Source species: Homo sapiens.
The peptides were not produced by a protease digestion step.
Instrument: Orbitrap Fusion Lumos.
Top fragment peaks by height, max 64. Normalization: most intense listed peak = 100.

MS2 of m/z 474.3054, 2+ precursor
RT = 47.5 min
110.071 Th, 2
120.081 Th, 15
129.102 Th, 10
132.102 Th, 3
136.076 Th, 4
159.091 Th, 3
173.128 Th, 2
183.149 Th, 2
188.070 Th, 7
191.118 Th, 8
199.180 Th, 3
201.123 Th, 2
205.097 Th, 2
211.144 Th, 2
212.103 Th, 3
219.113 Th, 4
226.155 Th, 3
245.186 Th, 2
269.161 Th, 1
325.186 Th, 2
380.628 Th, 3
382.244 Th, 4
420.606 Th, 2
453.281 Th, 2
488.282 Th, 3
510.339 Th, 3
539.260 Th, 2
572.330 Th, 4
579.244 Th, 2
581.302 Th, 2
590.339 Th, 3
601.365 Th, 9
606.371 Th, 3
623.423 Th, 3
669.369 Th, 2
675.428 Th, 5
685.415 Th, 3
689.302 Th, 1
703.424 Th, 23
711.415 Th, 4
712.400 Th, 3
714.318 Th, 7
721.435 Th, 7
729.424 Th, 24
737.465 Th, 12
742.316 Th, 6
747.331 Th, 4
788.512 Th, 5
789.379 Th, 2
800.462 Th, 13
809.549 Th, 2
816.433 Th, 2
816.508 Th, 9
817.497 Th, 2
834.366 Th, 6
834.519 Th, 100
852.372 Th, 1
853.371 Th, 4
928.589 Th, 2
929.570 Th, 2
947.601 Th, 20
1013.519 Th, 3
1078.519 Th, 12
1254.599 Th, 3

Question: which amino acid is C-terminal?
Leucine or isoleucine, L/I.

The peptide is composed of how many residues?
8 residues in total.

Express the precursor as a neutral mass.
946.596 Da = 2 × (m/z − 1.00728).

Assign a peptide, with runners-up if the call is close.
IPNLKHLL
ID confidence: 0.99
Alternatives: none found

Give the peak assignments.
| m/z | ion |
|---|---|
| 132.102 | y1 |
| 245.186 | y2 |
| 382.244 | y3 |
| 510.339 | y4 |
| 623.423 | y5 |
| 737.465 | y6 |
| 834.519 | y7 |
| 211.144 | b2 |
| 325.186 | b3 |
| 703.424 | b6 |
| 816.508 | b7 |
| 817.497 | y7-NH3 |
| 685.415 | b6-H2O |
| 183.149 | a2 |
| 675.428 | a6 |
| 788.512 | a7 |
| 947.601 | p |
| 212.103 | internal PN |
| 453.281 | internal PNLK |
| 590.339 | internal PNLKH |
| 110.071 | imm. H |

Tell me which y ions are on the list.
y1, y2, y3, y4, y5, y6 and y7.

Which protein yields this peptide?
Uncharacterized protein KIAA1958 (KIAA1958, Q8N8K9), residues 29 to 36.